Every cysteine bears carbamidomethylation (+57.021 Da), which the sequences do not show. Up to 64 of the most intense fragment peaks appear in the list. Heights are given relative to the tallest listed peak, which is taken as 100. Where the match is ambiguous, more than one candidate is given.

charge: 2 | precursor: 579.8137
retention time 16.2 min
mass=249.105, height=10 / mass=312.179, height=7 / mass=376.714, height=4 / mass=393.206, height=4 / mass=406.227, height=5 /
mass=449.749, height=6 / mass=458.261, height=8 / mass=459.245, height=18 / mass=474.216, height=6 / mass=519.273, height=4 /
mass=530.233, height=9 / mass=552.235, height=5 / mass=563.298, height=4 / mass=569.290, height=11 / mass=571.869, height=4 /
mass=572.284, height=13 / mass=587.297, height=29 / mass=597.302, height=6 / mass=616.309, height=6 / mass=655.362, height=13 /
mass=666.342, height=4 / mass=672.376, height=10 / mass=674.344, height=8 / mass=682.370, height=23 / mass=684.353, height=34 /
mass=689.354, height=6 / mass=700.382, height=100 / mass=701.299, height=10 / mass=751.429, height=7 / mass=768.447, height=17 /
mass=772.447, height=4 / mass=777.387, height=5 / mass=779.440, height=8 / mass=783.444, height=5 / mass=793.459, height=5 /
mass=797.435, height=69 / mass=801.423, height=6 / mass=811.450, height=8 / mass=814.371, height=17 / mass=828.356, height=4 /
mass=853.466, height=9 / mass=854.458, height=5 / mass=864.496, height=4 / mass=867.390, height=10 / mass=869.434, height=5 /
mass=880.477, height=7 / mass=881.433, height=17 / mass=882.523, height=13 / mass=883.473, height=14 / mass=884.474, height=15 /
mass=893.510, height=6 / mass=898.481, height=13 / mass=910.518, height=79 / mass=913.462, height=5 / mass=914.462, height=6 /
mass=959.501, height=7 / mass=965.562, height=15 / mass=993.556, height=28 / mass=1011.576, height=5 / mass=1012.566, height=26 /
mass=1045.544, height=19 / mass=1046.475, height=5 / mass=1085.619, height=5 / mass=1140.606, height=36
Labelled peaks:
y2 +TE	249.105
y4 +PL	459.245
y9	1045.544
b4	458.261
b5 +E	587.297
b6 +L	700.382
b7 +P	797.435
b8 +L	910.518
b9 +T	1011.576
y7-H2O	811.450
y7-H2O(2+)	406.227
b5-H2O	569.290
b6-H2O	682.370
b7-H2O	779.440
b8-NH3	893.510
b9-H2O	993.556
a8	882.523
int(SEKE)	474.216
Putative IDs:
1. LSEKELPLTE: 99%
PTMs: none | Elemental formula: C51H87N11O19 | Mass error: -4.4 ppm | Intensity explained: 51% | Cleavages seen: 7 of 9 | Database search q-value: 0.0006 | Order not shown by the fragments: S2-K4

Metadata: Enzymatic digestion was performed using trypsin. Spectra from timsTOF Pro.